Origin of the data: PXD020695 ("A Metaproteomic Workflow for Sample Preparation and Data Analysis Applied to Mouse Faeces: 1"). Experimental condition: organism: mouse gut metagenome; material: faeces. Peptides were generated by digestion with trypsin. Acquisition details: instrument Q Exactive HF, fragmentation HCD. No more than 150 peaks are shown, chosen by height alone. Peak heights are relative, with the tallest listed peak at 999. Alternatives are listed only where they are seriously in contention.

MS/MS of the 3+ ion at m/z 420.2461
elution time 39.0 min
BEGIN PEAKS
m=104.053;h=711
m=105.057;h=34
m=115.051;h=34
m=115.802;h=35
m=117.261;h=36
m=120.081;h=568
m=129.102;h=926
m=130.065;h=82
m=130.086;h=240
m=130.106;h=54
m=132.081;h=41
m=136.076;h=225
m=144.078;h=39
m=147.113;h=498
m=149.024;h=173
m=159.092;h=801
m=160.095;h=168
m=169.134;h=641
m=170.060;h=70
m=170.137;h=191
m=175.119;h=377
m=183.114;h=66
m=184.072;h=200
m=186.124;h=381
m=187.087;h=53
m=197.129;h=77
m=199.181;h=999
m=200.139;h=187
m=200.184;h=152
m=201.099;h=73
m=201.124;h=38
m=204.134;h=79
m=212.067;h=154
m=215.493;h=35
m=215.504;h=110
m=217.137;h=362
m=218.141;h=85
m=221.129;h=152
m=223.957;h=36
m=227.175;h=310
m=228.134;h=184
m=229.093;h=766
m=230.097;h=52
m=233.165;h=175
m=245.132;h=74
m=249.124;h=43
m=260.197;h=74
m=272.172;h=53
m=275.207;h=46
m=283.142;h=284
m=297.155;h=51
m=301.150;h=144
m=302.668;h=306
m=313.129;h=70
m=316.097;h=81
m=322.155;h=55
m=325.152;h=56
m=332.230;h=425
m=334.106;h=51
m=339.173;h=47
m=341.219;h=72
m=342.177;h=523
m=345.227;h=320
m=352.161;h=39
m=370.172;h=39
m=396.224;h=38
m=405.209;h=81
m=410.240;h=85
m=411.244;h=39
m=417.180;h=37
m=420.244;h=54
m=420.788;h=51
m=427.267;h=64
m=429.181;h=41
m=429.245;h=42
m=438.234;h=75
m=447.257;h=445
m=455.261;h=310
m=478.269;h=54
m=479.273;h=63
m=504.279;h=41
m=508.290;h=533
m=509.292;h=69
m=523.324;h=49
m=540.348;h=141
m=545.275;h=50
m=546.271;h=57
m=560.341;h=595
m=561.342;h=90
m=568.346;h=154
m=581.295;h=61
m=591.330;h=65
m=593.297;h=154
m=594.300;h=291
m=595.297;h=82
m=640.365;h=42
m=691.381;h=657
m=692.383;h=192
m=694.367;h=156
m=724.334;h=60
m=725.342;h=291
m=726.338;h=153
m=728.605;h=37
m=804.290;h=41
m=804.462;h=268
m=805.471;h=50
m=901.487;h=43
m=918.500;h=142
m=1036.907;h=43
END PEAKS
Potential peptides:
1. LINNIMLDGKK	99%
Theoretical neutral mass: 1257.7115 Da; Error: +3.9 ppm; Explained intensity: 43%; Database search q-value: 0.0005; Precursor neutral mass: 1257.716 Da
Fragment annotation:
y1: 147.113
y2: 275.207
y3: 332.230
y4: 447.257
y5: 560.341
y6: 691.381
y7: 804.462
y8: 918.500
b2: 227.175
b3: 341.219
b4: 455.261
b5: 568.346
y1-H2O: 129.102
y1-NH3: 130.086
y4-H2O: 429.245
y8-NH3: 901.487
b4-NH3: 438.234
a2: 199.181
a4: 427.267
a5: 540.348
precursor+++: 420.244
DGK internal: 301.150
INN internal: 342.177
MLDG internal: 417.180
Imm-M: 104.053
Imm-M M+1: 105.057
y1-H2O M+1: 130.106
a2 M+1: 200.184
y5 M+1: 561.342
y6 M+1: 692.383
y7 M+1: 805.471